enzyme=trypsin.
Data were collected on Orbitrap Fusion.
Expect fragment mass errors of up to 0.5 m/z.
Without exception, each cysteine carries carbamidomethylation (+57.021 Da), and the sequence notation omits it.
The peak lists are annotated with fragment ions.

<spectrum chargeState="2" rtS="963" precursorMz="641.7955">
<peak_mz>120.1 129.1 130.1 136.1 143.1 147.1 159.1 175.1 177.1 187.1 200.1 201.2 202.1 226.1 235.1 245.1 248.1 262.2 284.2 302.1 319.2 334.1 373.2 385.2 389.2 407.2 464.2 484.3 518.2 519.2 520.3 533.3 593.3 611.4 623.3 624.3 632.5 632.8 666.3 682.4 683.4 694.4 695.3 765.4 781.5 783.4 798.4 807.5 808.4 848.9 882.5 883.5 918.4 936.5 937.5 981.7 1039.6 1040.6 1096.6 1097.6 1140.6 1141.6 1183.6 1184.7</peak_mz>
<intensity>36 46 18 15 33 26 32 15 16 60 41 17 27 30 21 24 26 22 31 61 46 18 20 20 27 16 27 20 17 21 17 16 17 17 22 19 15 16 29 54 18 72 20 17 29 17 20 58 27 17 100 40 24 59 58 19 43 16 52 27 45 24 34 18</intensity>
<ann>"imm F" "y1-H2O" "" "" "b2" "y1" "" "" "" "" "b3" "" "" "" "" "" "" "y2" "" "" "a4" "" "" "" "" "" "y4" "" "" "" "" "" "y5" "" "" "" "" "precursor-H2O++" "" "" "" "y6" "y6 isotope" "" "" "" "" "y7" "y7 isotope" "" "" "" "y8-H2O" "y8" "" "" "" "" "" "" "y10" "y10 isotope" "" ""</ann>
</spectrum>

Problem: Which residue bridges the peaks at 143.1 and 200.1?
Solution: The two peaks differ by 57.0; this matches glycine (G), residue mass 57.0.

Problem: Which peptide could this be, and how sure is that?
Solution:
* AAGFEITESDDK | confident

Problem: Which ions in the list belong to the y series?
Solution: y1, y2, y4, y5, y6, y7, y8 and y10.

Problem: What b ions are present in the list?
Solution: b2 and b3.

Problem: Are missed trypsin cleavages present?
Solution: None present.